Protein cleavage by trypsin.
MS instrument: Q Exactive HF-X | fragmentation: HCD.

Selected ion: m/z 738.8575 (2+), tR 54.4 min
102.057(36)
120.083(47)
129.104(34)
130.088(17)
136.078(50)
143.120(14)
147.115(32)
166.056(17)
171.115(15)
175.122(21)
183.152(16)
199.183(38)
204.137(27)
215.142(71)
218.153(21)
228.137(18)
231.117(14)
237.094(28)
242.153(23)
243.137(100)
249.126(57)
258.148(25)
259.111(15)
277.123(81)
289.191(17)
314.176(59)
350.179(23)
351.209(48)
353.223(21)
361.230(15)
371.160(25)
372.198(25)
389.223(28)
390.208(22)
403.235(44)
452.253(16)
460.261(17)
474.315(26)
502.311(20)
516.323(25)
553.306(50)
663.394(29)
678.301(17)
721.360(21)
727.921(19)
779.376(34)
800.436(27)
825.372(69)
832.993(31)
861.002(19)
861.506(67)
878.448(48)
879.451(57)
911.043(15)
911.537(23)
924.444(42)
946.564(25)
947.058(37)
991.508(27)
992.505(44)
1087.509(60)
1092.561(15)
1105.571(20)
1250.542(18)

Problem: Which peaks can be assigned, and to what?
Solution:
y1	147.115
y6	678.301
y7	825.372
y8	924.444
y9	1087.509
b2	277.123
b3	390.208
y1-H2O	129.104
y1-NH3	130.088
b2-H2O	259.111
b3-H2O	372.198
a1	102.057
a2	249.126
immonium F	120.083
immonium Y	136.078

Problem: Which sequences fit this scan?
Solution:
  EFIYVFDDEATK - 0.99

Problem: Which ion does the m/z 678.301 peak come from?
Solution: The ion at m/z 678.301 is y6, corresponding to the last 6 residues (DDEATK), charge 1+.

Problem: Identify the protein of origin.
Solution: GMP synthase [glutamine-hydrolyzing] (guaA, A0A1D2LS55, Brochothrix thermosphacta), residues 303 to 314.